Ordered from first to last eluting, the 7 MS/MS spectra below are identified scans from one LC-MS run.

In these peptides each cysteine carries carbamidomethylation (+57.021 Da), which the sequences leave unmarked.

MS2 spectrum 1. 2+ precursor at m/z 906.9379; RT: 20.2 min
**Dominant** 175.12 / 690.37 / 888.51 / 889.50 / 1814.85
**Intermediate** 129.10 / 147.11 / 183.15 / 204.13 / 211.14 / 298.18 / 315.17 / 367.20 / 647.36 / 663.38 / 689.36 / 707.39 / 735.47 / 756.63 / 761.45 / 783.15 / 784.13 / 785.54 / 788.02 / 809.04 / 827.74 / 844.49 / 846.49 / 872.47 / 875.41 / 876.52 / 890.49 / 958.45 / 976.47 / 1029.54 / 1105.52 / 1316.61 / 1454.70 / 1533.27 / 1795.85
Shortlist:
#1 RPATSSSSTTEQTFQGK 90%
Formula: C74H121N23O30 | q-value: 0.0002 | Protein match: Putative signal recognition particle 19 kD protein (G4VIQ2) | Protein positions: 125-141 | Protein's organism: Schistosoma mansoni | Neutral mass: 1811.861 Da | Order taken from the database: R1-T9, Q12-Q15
What each peak is: y1-H2O (129.10), y1 (147.11), y2 (204.13), y3-NH3 (315.17), y6-H2O (690.37), b9 (875.41), b10-H2O (958.45), b10 (976.47), b11 (1105.52), b13-H2O (1316.61)

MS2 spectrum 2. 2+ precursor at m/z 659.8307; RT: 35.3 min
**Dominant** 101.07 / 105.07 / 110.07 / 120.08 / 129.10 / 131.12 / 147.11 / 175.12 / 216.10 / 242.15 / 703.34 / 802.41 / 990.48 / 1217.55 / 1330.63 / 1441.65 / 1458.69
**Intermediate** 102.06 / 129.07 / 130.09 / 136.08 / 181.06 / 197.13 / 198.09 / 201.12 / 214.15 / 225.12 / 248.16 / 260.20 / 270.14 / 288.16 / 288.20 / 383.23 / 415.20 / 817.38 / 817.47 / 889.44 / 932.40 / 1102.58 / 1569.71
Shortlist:
#1 GTGITSPESGAVSR 90%
Formula: C53H91N17O22 | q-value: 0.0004 | Protein match: DNA-directed RNA polymerase III subunit RPC3 (A0A3Q0KP60) | Protein positions: 297-310 | Protein's organism: Schistosoma mansoni | Neutral mass: 1317.647 Da | Order taken from the database: G1-G3, P7-S13
What each peak is: E immonium (102.06), y1 (175.12), b3-H2O (198.09), b3 (216.10), y8 (802.41), y9 (889.44), y10 (990.48)

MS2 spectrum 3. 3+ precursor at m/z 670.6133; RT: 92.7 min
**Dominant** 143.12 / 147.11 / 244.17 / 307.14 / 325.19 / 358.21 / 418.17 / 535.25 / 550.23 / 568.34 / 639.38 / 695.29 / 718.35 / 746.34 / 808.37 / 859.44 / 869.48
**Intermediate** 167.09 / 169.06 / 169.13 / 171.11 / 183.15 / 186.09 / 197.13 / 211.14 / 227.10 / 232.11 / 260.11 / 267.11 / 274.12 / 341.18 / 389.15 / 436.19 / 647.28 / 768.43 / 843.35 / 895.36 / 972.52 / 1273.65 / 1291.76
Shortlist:
#1 GQQWHEECFLCVECK 99%
Formula: C85H124N24O27S3 | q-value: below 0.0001 | Neutral mass: 2008.818 Da | Order taken from the database: G1-Q2, Q3-E7, C8-F9
What each peak is: y1 (147.11), b2-NH3 (169.06), b2 (186.09), y2 (307.14), internal-CVE (389.15), y3-H2O (418.17), y3 (436.19), y4 (535.25), y5 (695.29), y6 (808.37), b13-H2O²⁺ (843.35), b7 (895.36)

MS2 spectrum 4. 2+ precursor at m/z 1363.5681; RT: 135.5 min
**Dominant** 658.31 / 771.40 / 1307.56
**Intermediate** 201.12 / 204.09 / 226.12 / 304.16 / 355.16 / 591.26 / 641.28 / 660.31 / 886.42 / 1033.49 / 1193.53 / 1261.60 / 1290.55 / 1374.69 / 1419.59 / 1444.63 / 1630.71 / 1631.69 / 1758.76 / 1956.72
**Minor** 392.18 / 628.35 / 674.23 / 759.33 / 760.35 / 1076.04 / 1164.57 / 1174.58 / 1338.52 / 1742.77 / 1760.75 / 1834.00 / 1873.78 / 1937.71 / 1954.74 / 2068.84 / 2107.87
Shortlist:
#1 CSGSGGISFDQWHNCFDIPQEER 99%
Formula: C115H164N34O40S2 | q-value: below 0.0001 | Protein match: SPARC_Ca_bdg domain-containing protein (A0A3Q0KSU7) | Protein positions: 231-253 | Protein's organism: Schistosoma mansoni | Neutral mass: 2725.122 Da | Order taken from the database: C1-I7, S8-F9, P19-E21, E22-R23
What each peak is: internal-IS (201.12), internal-PQ (226.12), y2 (304.16), internal-PQE (355.16), y5-NH3 (641.28), y5 (658.31), y6 (771.40), y7 (886.42), y8 (1033.49), y9 (1193.53), y10-NH3 (1290.55), y10 (1307.56), b13 (1419.59), y11 (1444.63), y12 (1630.71), y13 (1758.76), y14 (1873.78), b17-H2O (1937.71), b18 (2068.84), y16 (2107.87)

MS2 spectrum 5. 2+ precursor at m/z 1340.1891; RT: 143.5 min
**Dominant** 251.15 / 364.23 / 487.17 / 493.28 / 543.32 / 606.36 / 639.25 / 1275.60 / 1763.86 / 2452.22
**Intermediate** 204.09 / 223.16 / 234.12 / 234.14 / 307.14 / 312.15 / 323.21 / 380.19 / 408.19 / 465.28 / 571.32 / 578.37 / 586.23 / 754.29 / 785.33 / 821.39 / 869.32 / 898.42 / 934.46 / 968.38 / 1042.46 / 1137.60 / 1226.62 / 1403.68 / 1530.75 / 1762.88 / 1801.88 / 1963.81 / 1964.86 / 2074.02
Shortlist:
#1 LHLEIPVDPVYKPEDLCVNVDSK 90%
Formula: C120H191N29O38S | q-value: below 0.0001 | Protein match: Major egg antigen (A0A5K4F2D7) | Protein positions: 274-296 | Protein's organism: Schistosoma mansoni | Neutral mass: 2678.364 Da | Order taken from the database: L1-H2, P6-D8, P9-Y11, P13-D15, C17-D21, S22-K23
What each peak is: a2 (223.16), y2 (234.14), b2 (251.15), internal-PVD (312.15), b3 (364.23), internal-HLE (380.19), a4 (465.28), b4 (493.28), a5 (578.37), b5 (606.36), y7 (821.39), y8 (934.46), y11 (1275.60), y12 (1403.68), y15 (1762.88), y18 (2074.02)

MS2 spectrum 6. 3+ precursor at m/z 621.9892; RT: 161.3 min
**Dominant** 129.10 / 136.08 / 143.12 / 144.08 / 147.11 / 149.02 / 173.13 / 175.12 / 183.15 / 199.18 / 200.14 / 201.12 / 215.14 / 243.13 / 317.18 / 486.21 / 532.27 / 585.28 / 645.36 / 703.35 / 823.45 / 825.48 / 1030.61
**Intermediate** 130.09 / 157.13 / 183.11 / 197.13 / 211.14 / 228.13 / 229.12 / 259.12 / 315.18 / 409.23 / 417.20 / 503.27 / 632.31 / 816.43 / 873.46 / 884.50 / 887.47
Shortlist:
#1 HAYNVPIEDFGFLLTK 90%
Formula: C89H130N20O24 | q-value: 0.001 | Protein match: Translation initiation factor eIF2B subunit epsilon (G4LUC1) | Protein positions: 615-630 | Protein's organism: Schistosoma mansoni | Neutral mass: 1862.946 Da | Order taken from the database: H1-N4, P6-D9, F10-T15
What each peak is: y1-H2O (129.10), y1-NH3 (130.09), Y immonium (136.08), y1 (147.11), b4 (486.21), b5 (585.28), y7 (825.48)

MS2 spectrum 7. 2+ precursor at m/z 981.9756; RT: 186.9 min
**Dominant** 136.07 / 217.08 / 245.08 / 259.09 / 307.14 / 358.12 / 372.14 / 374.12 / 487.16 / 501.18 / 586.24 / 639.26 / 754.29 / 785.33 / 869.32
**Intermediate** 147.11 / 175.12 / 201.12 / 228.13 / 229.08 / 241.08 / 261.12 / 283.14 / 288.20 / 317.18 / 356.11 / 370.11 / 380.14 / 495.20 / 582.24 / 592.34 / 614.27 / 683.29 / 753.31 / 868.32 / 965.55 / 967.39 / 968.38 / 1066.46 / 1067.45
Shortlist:
#1 SEYFDQIDPYIFNALK 90%
Formula: C93H131N19O28 | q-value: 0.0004 | Neutral mass: 1961.937 Da | Order taken from the database: S1-E2, F4-D8, P9-I11, F12-L15
What each peak is: y1 (147.11), b2 (217.08), b3 (380.14), y5 (592.34), y8 (965.55)

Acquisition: The sample was obtained from Schistosoma mansoni. Recorded for this sample: material: male posterior third (back end); time: adult, 45 days after mouse infection; sex: male. Protein digestion was performed with trypsin.